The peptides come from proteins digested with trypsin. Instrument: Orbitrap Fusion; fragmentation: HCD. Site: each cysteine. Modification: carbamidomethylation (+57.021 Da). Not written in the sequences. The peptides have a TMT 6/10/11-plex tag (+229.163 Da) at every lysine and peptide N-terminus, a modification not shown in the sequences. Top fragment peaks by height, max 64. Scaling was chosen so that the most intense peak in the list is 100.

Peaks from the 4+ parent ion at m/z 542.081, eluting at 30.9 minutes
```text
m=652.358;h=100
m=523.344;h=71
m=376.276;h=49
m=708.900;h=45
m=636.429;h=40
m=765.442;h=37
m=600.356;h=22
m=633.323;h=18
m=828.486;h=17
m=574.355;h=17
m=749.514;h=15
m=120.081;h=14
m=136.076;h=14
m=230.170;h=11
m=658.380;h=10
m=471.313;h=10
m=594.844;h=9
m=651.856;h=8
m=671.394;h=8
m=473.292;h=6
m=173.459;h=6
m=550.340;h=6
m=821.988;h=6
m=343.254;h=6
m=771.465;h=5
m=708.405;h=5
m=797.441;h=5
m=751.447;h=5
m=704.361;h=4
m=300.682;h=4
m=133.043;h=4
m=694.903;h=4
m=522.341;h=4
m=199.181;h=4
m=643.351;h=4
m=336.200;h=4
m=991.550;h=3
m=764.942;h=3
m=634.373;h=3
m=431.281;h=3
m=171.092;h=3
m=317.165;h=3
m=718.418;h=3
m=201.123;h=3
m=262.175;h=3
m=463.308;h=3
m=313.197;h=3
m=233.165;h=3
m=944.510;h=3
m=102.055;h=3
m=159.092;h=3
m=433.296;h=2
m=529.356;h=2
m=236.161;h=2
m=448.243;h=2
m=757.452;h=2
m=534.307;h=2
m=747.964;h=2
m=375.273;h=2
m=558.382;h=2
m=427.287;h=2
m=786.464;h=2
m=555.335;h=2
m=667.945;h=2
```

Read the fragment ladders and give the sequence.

A precursor at m/z 542.081 with charge 4+ means a neutral mass of 2164.295 Da.

y ions in order from the C-terminus, measured from water plus a proton (19.018):
y1 376.276: +357.258 = K(+229.16)
y2 523.344: +147.068 = F
y3 636.429: +113.085 = L/I
y4 749.514: +113.085 = L/I
Last y ion to whole peptide (MH+): 1415.79 = an unresolved gap

b ions: N-terminus first, starting mass one proton (1.007):
b1 343.254: +342.247 = L/I with the terminal +229.16
b2 471.313: +128.059 = Q
b3 600.356: +129.043 = E
b4 671.394: +71.038 = A

From b 671.394, y 749.514 and the neutral mass: 745.40 = an unresolved gap

Together the steps give LQEA<gap 745.40>LLFK, with each open stretch written as its mass. L is written for L/I.

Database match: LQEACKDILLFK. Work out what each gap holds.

The gap of 745.40 is C[+57.0215]K[+229.1629]DI, calculated 745.400.
Peptide mass: 2164.290 Da (calculated).

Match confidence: 99%
Assigned peaks: 376.276 y1; 523.344 y2; 262.175 y2²⁺; 636.429 y3; 749.514 y4; 667.945 y7²⁺; 747.964 y8²⁺; 343.254 b1; 471.313 b2; 600.356 b3; 671.394 b4; 594.844 b6²⁺; 652.358 b7²⁺; 708.900 b8²⁺; 765.442 b9²⁺; 821.988 b10²⁺; 643.351 b7-H2O²⁺; 473.292 int. KD; 633.323 int. CKD; 704.361 int. ACKD; 102.055 immonium E; 120.081 immonium F; 133.043 immonium C(cam); 230.170 whole tag